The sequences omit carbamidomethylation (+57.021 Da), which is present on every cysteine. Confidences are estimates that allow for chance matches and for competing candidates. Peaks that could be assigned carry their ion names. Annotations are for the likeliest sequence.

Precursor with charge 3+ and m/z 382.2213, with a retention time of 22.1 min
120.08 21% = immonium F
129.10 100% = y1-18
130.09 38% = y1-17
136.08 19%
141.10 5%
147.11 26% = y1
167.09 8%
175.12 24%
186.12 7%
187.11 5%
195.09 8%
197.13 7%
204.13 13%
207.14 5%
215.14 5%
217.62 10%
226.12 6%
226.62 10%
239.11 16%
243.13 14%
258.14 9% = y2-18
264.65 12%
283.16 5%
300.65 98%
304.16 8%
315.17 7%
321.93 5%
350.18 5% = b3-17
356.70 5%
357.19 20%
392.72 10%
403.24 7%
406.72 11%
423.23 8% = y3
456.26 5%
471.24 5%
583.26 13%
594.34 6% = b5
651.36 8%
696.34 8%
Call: KTHINKFEK (confidence 90%)
Molecular formula: C52H85N15O14 | Precursor mass error: +1.8 ppm | Intensity explained: 35% | Cleavages seen: 3 of 8 | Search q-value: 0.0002 | From protein: Phosphatidylglycerol lysyltransferase C-terminal domain-containing protein (TDE_2675, Q73JA0) | Location: 144-152 | Organism: Treponema denticola | Observed mass: 1143.642 Da

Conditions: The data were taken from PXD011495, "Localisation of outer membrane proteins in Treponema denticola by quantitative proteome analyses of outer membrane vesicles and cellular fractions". The sample derives from Treponema denticola ATCC 35405. Digestion enzyme: trypsin. The mass spectrometer was Q Exactive.